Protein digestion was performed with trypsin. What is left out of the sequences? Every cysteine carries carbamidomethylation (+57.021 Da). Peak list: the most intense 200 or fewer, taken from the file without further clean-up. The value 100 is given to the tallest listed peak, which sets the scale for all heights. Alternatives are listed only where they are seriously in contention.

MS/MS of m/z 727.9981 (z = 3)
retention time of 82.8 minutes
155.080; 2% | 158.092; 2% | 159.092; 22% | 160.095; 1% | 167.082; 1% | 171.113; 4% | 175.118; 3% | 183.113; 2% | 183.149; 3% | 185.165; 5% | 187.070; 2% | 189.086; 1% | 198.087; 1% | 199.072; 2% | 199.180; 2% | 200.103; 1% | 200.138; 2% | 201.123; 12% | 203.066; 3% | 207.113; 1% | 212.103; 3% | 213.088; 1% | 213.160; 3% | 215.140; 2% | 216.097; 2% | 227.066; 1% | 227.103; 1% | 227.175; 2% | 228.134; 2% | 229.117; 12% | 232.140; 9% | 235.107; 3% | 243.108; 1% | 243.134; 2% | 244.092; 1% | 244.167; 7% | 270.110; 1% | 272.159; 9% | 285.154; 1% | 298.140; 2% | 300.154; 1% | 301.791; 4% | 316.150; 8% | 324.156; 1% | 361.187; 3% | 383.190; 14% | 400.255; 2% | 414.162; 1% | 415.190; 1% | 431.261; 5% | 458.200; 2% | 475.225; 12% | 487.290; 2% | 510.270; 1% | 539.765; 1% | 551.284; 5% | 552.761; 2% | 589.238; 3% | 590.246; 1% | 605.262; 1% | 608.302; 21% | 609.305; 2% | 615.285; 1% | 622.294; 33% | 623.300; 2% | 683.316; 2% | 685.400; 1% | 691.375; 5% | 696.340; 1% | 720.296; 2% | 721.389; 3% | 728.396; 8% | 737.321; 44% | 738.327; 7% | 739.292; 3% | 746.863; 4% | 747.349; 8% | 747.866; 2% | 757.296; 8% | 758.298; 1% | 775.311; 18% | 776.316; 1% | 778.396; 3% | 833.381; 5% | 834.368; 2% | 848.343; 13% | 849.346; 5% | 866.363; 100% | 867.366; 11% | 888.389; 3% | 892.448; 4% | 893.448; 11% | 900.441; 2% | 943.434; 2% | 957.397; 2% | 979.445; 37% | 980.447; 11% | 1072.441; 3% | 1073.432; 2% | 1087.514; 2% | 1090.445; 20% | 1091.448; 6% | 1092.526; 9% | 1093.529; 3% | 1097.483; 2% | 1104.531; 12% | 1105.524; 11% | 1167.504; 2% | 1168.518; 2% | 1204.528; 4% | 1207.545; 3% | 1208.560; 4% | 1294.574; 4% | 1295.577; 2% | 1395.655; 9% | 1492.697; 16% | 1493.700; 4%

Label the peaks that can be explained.
175.12 → y1 +R
232.14 → y2 +G
361.19 → y3 +E
475.23 → y4 +N
622.29 → y5 +F
737.32 → y6 +D
866.36 → y7 +E
979.45 → y8 +I
1092.53 → y9 +L
1207.55 → y10 +D
1294.57 → y11 +S
229.12 → b2 +VE
316.15 → b3 +S
589.24 → b6 +TGD
775.31 → b8 +GE
888.39 → b9 +L
1090.45 → b11 +SD
158.09 → y1-NH3
458.20 → y4-NH3
605.26 → y5-NH3
720.30 → y6-NH3
848.34 → y7-H2O
298.14 → b3-H2O
757.30 → b8-H2O
957.40 → b10-H2O
1072.44 → b11-H2O
201.12 → a2
187.07 → internal GE
189.09 → internal ST
199.18 → internal LI-CO
203.07 → internal SD
215.14 → internal EL-CO
216.10 → internal NE-CO
227.18 → internal LI
243.13 → internal EL
244.09 → internal NE
300.15 → internal GEL
590.25 → b6 isotope
623.30 → y5 isotope
738.33 → y6 isotope
758.30 → b8-H2O isotope
776.32 → b8 isotope
849.35 → y7-H2O isotope
867.37 → y7 isotope
980.45 → y8 isotope
1091.45 → b11 isotope
1093.53 → y9 isotope
1295.58 → y11 isotope

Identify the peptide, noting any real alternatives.
1. VESTGDGELSDLIEDFNEGR: 0.99

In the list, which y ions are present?
y1, y2, y3, y4, y5, y6, y7, y8, y9, y10 and y11.

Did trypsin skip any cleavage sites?
Missed sites: 0.

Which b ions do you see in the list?
b2, b3, b6, b8, b9 and b11.